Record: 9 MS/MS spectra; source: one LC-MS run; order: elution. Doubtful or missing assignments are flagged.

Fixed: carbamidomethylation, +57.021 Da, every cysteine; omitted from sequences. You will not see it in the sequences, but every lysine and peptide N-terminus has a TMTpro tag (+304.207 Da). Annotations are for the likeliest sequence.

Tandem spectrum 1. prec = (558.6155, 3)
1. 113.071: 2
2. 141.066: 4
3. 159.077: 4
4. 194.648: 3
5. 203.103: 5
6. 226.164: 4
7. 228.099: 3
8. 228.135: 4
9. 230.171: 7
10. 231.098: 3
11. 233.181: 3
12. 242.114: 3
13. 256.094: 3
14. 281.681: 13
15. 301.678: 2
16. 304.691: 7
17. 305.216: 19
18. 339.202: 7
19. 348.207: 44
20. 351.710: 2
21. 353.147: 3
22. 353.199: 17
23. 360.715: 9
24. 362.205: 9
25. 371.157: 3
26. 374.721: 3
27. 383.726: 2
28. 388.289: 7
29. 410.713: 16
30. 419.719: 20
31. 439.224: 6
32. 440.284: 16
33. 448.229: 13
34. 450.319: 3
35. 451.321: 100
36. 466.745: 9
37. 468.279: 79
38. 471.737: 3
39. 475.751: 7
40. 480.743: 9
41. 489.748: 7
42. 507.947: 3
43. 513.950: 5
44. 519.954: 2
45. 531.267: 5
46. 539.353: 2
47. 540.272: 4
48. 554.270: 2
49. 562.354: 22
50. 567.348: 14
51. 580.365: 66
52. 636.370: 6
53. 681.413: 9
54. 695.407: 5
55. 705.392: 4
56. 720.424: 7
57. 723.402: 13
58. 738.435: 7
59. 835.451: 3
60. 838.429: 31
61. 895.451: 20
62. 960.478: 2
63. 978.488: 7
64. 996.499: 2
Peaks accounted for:
141.066 → internal-GT-H2O
159.077 → internal-GT
203.103 → internal-TE-CO
226.164 → y1 2+
231.098 → internal-TE
281.681 → y2-H2O 2+
305.216 → whole tag
360.715 → y4-H2O 2+
440.284 → a1
451.321 → y1
468.279 → b1
539.353 → a2
562.354 → y2-H2O
567.348 → b2
580.365 → y2
636.370 → b3-H3PO4
681.413 → y3
720.424 → y4-H2O
723.402 → b4-H3PO4
738.435 → y4
835.451 → y5-H2O
838.429 → b5-H3PO4
895.451 → b6-H3PO4
996.499 → b7-H3PO4
ID: YVS(+79.97)SDGTEK
Match probability: 65%
Other candidates: YVSS(+79.97)DGTEK [30%]
Positional isomers that this scan does not fully resolve.

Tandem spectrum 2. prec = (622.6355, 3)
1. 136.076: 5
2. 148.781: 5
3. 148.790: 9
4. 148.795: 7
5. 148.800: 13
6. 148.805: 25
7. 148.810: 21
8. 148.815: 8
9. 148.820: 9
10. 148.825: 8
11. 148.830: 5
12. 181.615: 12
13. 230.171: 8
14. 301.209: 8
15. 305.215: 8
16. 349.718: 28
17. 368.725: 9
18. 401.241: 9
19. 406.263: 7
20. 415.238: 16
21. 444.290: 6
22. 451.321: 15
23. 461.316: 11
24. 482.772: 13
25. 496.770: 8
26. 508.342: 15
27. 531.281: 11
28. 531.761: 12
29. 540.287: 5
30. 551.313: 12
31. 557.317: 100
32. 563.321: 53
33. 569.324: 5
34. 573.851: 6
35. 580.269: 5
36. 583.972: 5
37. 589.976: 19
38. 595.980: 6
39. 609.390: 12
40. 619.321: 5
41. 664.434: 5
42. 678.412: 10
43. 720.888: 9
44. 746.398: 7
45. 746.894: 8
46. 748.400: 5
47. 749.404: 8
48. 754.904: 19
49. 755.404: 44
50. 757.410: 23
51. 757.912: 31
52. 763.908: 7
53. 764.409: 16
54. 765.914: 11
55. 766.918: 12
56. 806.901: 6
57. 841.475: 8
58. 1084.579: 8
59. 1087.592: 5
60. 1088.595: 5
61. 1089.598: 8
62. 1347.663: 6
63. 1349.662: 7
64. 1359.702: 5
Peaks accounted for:
136.076 → imm(Y)
305.215 → whole tag
349.718 → b4-H3PO4 2+
415.238 → b5-H3PO4 2+
451.321 → y1
461.316 → b1
496.770 → b6-H3PO4 2+
508.342 → y2
580.269 → b7-H3PO4 2+
589.976 → parent-H3PO4 3+
609.390 → y3
678.412 → y4-H3PO4
841.475 → y5-H3PO4
ID: RPAS(+79.97)MYS(+79.97)TGK
Match probability: 95%
Other candidates: -

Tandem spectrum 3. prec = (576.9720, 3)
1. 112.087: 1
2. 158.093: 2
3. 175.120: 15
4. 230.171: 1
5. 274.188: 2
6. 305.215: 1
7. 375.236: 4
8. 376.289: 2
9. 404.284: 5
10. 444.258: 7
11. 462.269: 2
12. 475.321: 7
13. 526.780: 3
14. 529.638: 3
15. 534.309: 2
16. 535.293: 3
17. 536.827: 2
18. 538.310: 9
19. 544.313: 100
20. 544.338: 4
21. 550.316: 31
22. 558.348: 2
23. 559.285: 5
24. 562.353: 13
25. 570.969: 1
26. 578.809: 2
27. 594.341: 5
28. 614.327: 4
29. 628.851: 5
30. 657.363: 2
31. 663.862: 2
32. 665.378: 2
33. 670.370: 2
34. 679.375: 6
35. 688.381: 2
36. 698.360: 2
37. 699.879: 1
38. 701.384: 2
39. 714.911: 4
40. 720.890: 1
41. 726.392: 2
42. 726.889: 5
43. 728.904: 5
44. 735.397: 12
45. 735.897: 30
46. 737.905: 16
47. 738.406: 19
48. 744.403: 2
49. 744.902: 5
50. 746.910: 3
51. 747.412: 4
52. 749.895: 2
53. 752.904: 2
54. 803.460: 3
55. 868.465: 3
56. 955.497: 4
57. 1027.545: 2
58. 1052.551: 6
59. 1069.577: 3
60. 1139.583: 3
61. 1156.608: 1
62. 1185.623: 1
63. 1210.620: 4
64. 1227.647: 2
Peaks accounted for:
112.087 → imm(R-NH3)
158.093 → y1-NH3
175.120 → y1
274.188 → y2
305.215 → whole tag
375.236 → y3
376.289 → a1
404.284 → b1
444.258 → y4-H3PO4
475.321 → b2
535.293 → y10-H3PO4 2+
536.827 → b8 2+
544.313 → parent-H3PO4 3+
544.338 → b3-H2O
559.285 → y5-H3PO4
562.353 → b3
570.969 → parent-H2O 3+
578.809 → y11-H3PO4 2+
594.341 → b9 2+
614.327 → y12-H3PO4 2+
628.851 → b10-H3PO4 2+
679.375 → b11-H3PO4 2+
728.904 → b12-H3PO4 2+
803.460 → b6
1069.577 → y10-H3PO4
1156.608 → y11-H3PO4
1227.647 → y12-H3PO4
ID: VASPSGLRDS(+79.97)TVR
Match probability: 98%
Other candidates: -

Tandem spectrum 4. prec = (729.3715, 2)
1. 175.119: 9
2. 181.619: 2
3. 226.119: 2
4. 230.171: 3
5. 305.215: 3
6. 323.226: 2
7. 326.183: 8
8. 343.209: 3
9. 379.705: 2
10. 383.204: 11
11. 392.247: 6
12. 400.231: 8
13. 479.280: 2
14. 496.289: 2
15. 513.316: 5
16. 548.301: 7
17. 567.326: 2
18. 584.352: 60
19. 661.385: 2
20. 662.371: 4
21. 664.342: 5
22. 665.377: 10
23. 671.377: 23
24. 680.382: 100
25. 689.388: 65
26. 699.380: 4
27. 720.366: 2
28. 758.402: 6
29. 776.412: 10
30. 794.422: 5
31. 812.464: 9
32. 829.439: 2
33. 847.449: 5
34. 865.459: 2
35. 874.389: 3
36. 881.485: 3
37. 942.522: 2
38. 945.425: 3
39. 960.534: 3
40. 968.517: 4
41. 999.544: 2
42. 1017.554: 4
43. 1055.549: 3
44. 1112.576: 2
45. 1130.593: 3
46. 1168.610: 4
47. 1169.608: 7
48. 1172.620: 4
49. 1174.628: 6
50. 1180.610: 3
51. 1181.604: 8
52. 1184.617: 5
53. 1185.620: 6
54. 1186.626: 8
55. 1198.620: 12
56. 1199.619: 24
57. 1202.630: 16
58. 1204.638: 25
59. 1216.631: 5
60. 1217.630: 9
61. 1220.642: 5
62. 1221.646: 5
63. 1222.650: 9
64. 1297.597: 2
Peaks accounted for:
175.119 → y1
226.119 → internal-GPA
305.215 → whole tag
326.183 → y3-NH3
343.209 → y3
383.204 → y4-NH3
392.247 → b1
400.231 → y4
479.280 → b2
496.289 → y5-NH3
513.316 → y5
548.301 → b3-H3PO4
567.326 → y6-NH3
584.352 → y6
661.385 → b4-H3PO4
680.382 → parent-H3PO4 2+
699.380 → y7
720.366 → parent-H2O 2+
776.412 → b5-H3PO4
812.464 → y8
847.449 → b6-H3PO4
874.389 → b5
881.485 → y9-H3PO4
945.425 → b6
960.534 → b7-H3PO4
968.517 → y10-H3PO4
1017.554 → b8-H3PO4
ID: SSS(+79.97)LDALGPAR
Match probability: 98%
Other candidates: -

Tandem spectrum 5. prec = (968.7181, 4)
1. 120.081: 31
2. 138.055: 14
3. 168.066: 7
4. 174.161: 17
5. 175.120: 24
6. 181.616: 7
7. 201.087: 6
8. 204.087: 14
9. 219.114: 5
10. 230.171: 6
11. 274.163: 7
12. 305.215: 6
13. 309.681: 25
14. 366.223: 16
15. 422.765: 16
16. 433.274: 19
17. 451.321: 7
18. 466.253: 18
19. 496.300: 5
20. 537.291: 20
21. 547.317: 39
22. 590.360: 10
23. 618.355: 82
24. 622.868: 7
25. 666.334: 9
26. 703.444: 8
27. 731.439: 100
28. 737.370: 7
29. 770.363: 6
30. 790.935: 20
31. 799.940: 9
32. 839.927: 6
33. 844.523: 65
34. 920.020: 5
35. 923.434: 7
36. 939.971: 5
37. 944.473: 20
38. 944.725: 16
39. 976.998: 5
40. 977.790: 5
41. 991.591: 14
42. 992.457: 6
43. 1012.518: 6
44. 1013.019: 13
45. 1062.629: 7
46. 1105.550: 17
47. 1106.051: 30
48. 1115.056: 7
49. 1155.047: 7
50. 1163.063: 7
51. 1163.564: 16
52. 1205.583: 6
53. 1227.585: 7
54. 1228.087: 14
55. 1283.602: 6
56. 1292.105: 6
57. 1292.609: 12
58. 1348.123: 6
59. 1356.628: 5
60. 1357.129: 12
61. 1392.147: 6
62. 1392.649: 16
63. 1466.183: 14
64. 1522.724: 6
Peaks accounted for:
120.081 → imm(F)
175.120 → y1
201.087 → internal-AE
219.114 → internal-FA
305.215 → whole tag
433.274 → b1
466.253 → y4
537.291 → y5
547.317 → b2
590.360 → a3
618.355 → b3
666.334 → y6
703.444 → a4
731.439 → b4
790.935 → y11-H3PO4 2+
839.927 → y11 2+
844.523 → b5
923.434 → y8
976.998 → y15-H3PO4 2+
991.591 → b6
992.457 → y9-H3PO4
1012.518 → y16-H3PO4 2+
1013.019 → y16-H3PO4 2+ isotope
1062.629 → b7
1105.550 → y18-H3PO4 2+
1106.051 → y18-H3PO4 2+ isotope
1163.063 → y19-H3PO4 2+
1163.564 → y19-H3PO4 2+ isotope
1227.585 → y20-H3PO4 2+
1228.087 → y20-H3PO4 2+ isotope
1292.105 → y21-H3PO4 2+
1292.609 → y21-H3PO4 2+ isotope
1356.628 → y22-H3PO4 2+
1357.129 → y22-H3PO4 2+ isotope
1392.147 → y23-H3PO4 2+
1392.649 → y23-H3PO4 2+ isotope
ID: QNALLFAEEEDGEAGAEDKRS(+79.97)QEEAPGHR
Match probability: 99%
Other candidates: -

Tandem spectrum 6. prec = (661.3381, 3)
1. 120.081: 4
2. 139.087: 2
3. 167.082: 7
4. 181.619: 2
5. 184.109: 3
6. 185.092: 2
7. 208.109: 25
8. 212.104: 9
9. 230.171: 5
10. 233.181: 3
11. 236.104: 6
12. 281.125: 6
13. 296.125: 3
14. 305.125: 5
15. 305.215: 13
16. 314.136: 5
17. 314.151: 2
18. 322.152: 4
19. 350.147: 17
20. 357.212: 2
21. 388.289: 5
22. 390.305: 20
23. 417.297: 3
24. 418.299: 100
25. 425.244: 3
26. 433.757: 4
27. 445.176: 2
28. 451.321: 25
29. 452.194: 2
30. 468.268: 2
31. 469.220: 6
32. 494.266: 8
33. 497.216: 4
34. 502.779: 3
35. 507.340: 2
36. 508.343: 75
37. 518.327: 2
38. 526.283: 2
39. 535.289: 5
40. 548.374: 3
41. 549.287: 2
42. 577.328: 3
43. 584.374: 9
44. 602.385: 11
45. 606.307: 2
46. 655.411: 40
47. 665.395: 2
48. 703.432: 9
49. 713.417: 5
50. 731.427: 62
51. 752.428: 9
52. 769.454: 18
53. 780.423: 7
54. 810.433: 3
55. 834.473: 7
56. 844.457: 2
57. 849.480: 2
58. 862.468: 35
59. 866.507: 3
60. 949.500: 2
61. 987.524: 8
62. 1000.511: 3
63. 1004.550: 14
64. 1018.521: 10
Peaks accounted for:
120.081 → imm(F)
167.082 → internal-PS-H2O
184.109 → internal-PN-CO
185.092 → internal-PS
212.104 → internal-PN
296.125 → internal-PSE-H2O
305.215 → whole tag
314.136 → internal-PSE
390.305 → a1
418.299 → b1
425.244 → y5-NH3 2+
433.757 → y5 2+
445.176 → internal-PSEM
451.321 → y1
468.268 → y6-H3PO4 2+
508.343 → y2
584.374 → b3-H2O
602.385 → b3
655.411 → y3
703.432 → a4
713.417 → b4-H2O
731.427 → b4
752.428 → y4-NH3
769.454 → y4
834.473 → a5
844.457 → b5-H2O
849.480 → y5-NH3
862.468 → b5
866.507 → y5
949.500 → b6
1018.521 → b7-H3PO4
ID: IPSEMSS(+79.97)PNFGK
Match probability: 99%
Other candidates: -

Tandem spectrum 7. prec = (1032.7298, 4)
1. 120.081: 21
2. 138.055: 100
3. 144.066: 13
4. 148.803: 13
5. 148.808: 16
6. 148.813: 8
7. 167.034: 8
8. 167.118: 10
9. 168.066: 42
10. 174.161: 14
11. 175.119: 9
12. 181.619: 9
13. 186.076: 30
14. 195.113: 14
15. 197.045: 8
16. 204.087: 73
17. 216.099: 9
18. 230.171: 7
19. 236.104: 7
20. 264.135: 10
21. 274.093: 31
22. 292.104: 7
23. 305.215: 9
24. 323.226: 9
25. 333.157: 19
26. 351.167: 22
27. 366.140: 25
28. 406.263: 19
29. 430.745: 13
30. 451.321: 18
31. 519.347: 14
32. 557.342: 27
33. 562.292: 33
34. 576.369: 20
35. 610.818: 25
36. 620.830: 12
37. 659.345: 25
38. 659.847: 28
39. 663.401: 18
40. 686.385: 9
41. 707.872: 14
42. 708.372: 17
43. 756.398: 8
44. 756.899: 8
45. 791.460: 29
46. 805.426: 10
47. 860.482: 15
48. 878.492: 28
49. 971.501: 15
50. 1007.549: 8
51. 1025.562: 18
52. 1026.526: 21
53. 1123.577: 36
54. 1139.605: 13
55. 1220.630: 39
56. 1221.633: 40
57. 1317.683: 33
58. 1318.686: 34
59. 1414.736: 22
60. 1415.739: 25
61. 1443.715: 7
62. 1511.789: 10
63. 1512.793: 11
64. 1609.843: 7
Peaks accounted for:
120.081 → imm(F)
167.118 → internal-PP-CO
175.119 → y1
195.113 → internal-PP
216.099 → internal-SQ
305.215 → whole tag
406.263 → b1
519.347 → b2
557.342 → y5
562.292 → y10 2+
576.369 → b3
610.818 → y11 2+
659.345 → y12 2+
659.847 → y12 2+ isotope
663.401 → b4
686.385 → y6
707.872 → y13 2+
708.372 → y13 2+ isotope
756.398 → y14 2+
756.899 → y14 2+ isotope
791.460 → b5
860.482 → b6-H2O
878.492 → b6
1007.549 → b7-H2O
1025.562 → b7
1026.526 → y9
1123.577 → y10
1139.605 → b8
1220.630 → y11
1221.633 → y11 isotope
1317.683 → y12
1318.686 → y12 isotope
1414.736 → y13
1415.739 → y13 isotope
1511.789 → y14
1512.793 → y14 isotope
ID: TLGSQSFNTSDSTM(+15.99)LT(+79.97)PPSS(+79.97)PPPPPPPNEEPATLR
Match probability: 15%
Other candidates: TLGSQSFNTS(+79.97)DSTM(+15.99)LTPPSS(+79.97)PPPPPPPNEEPATLR [10%]; TLGSQSFNTSDS(+79.97)TM(+15.99)LTPPSS(+79.97)PPPPPPPNEEPATLR [10%]; TLGSQSFNTS(+79.97)DSTM(+15.99)LT(+79.97)PPSSPPPPPPPNEEPATLR [10%]; something unlisted [55%]
Positional isomers that this scan does not fully resolve.

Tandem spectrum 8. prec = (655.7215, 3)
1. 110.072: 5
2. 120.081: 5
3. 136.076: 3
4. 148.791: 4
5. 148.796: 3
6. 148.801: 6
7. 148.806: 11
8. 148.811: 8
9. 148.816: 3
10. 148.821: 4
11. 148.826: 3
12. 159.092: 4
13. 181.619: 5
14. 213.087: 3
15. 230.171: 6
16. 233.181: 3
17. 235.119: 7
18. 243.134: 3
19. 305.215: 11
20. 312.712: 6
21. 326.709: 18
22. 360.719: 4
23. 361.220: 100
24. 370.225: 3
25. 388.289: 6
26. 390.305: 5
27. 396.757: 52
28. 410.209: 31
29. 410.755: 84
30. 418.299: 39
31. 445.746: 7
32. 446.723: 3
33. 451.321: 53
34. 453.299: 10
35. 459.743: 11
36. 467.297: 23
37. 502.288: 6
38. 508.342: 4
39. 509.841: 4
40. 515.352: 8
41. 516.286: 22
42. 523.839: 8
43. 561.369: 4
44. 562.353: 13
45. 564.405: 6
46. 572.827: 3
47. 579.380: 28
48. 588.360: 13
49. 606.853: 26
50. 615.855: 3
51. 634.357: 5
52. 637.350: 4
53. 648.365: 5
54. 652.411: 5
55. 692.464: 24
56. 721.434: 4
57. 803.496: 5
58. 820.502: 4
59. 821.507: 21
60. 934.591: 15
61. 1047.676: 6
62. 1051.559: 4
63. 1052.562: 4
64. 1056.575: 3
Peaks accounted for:
110.072 → imm(H)
235.119 → internal-PH
243.134 → internal-LE
305.215 → whole tag
326.709 → b3 2+
361.220 → b4-H3PO4 2+
390.305 → a1
410.209 → b4 2+
410.755 → b5-H3PO4 2+
418.299 → b1
451.321 → y1
459.743 → b5 2+
467.297 → b6-H3PO4 2+
515.352 → b2
516.286 → b6 2+
523.839 → b7-H3PO4 2+
561.369 → y2-H2O
562.353 → y2-NH3
572.827 → b7 2+
579.380 → y2
588.360 → b8-H3PO4 2+
637.350 → b8 2+
648.365 → y8-H2O 2+
652.411 → b3
692.464 → y3
721.434 → b4-H3PO4
803.496 → y4-H2O
820.502 → b5-H3PO4
821.507 → y4
934.591 → y5
1047.676 → y6
ID: LPHS(+79.97)VLLEIQK
Match probability: 99%
Other candidates: -

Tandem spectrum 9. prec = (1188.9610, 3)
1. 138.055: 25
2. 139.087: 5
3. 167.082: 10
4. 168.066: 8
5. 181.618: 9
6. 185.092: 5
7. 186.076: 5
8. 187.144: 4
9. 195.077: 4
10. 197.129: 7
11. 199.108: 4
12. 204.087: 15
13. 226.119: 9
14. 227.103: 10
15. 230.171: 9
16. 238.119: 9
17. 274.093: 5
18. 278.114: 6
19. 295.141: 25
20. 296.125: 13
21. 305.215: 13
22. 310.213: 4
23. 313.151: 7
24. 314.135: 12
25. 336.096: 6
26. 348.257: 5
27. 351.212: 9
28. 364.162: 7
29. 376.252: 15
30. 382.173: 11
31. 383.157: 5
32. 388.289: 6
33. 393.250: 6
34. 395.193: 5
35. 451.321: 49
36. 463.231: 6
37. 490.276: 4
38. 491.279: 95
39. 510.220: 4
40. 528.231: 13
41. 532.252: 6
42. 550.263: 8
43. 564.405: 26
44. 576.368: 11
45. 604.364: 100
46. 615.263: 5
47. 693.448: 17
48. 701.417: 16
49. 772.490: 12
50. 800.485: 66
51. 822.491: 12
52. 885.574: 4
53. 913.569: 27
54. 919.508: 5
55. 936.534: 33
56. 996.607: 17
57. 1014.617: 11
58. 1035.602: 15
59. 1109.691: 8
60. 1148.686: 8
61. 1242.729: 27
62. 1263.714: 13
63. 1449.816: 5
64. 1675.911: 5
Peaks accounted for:
167.082 → internal-SP-H2O
185.092 → internal-SP
197.129 → internal-PV
199.108 → internal-PE-CO
226.119 → internal-PQ
227.103 → internal-PE
295.141 → internal-PQS-H2O
296.125 → internal-SPE-H2O
305.215 → whole tag
310.213 → internal-LPV
313.151 → internal-PQS
314.135 → internal-SPE
336.096 → internal-PAS(+79.97)
348.257 → a1
376.252 → b1
451.321 → y1
491.279 → b2
528.231 → internal-PESVD
564.405 → y2
576.368 → a3
604.364 → b3
693.448 → y3
701.417 → b4
772.490 → a5
800.485 → b5
822.491 → y4
885.574 → a6
913.569 → b6
919.508 → y5-NH3
936.534 → y5
996.607 → b7-H2O
1014.617 → b7
1035.602 → y6
1109.691 → b8-H2O
1148.686 → y7
1242.729 → b9
1263.714 → y8
1449.816 → y10
1675.911 → y12
ID: ADLPVITIDPAS(+79.97)PQSPESVDLVNEELK
Match probability: 60%
Other candidates: ADLPVITIDPASPQS(+79.97)PESVDLVNEELK [40%]
Positional isomers that this scan does not fully resolve.

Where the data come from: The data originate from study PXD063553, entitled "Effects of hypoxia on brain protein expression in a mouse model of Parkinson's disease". The sample is from Mus musculus. The study tests whether chronic continuous hypoxia (11% oxygen) prevents neurodegeneration in a mouse Parkinson's disease model made by intrastriatal injection of alpha-synuclein preformed fibrils, with alpha-synuclein monomer as the control. Substantia nigra proteomes and phosphoproteomes from four groups (monomer or fibril injection, each under normoxia or hypoxia) were quantified by TMTpro multiplexing. Recorded for this sample: strain: C57BL/6J; material: substantia nigra; extract: phosphopeptide enrichment (Fe-NTA); method: TMTpro multiplex, Orbitrap LC-MS/MS; mixed conditions: alpha-synuclein monomer or preformed fibril injection, normoxia (21% oxygen) or hypoxia (11% oxygen). The proteins had been digested by trypsin. Acquired with HCD fragmentation.